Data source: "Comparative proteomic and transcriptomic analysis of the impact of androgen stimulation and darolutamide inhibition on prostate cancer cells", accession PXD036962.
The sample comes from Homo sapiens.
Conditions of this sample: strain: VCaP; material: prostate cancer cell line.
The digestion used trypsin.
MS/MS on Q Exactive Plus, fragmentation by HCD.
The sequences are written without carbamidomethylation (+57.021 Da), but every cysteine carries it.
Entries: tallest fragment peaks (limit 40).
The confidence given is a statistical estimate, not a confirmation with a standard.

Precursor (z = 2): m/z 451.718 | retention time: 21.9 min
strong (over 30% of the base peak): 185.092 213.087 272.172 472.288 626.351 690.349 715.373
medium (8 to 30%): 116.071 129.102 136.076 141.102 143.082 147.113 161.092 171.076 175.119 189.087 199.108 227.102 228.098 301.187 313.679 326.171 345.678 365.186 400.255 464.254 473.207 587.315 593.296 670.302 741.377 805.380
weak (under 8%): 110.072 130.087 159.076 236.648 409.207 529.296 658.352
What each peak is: 185.092 [a2] | 626.351 [y6-CH4SO] | 690.349 [y6] | 213.087 [b2] | 345.678 [y6++] | 464.254 [y4] | 129.102 [y1-H2O] | 365.186 [y3] | 400.255 [y4-CH4SO] | 593.296 [y5] | 313.679 [y6-CH4SO++] | 741.377 [y7-CH4SO] | 326.171 [internal-PEV] | 301.187 [y3-CH4SO] | 473.207 [internal-PEVM(ox)] | 147.113 [y1] | 805.380 [y7] | 529.296 [y5-CH4SO] | 130.087 [y1-NH3]
Putative IDs: {"PDPEVM(ox)AK": "secure, 99%"}
Modifications: oxidation on M6
Elemental formula: C38H63N9O14S
Explained intensity: 50%
Neutral mass: 901.421 Da
Cleavage: one end was not made by the enzyme